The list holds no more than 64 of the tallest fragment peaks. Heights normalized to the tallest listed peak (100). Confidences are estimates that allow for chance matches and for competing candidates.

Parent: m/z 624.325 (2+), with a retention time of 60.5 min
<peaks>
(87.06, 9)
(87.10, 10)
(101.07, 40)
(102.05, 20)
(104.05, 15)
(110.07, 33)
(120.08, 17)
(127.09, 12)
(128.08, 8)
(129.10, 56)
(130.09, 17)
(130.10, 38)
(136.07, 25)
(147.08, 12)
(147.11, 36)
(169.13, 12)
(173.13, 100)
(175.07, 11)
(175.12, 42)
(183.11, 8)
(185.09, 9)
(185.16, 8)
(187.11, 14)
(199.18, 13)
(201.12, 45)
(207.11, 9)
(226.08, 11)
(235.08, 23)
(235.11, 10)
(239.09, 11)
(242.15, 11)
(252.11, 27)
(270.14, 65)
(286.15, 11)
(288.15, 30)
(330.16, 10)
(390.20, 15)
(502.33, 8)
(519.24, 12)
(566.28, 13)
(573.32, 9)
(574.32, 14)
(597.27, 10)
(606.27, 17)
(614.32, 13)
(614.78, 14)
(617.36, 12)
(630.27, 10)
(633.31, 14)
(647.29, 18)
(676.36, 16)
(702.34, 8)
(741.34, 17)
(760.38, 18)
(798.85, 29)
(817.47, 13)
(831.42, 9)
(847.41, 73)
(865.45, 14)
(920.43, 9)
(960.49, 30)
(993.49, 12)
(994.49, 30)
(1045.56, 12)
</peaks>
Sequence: SSLLSLQENEK (near certain, 99%)
Mods: none
Molecular formula: C52H90N14O21
Share of listed intensity explained: 36%
Source protein: WASP actin nucleation promoting factor (WAS, A0A671WDW1)
Position in protein: 14-24
Taxon: Sparus aurata
Measured neutral mass: 1246.635 Da
Ion assignments: [(847.41, "y7"), (270.14, "b3-H2O"), (129.10, "y1-H2O"), (101.07, "imm. Q"), (147.11, "y1"), (960.49, "y8"), (288.15, "b3"), (102.05, "imm. E"), (760.38, "y6"), (647.29, "y5"), (130.09, "y1-NH3"), (390.20, "y3"), (519.24, "y4"), (147.08, "a2"), (175.07, "b2"), (630.27, "y5-NH3"), (87.06, "imm. N")]

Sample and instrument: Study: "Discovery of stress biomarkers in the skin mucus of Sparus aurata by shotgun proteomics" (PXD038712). Material from Sparus aurata was analysed. The sample: material: skin mucus; treatment: repeated net-handling. Protein digestion was performed with trypsin. Which instrument? Q Exactive.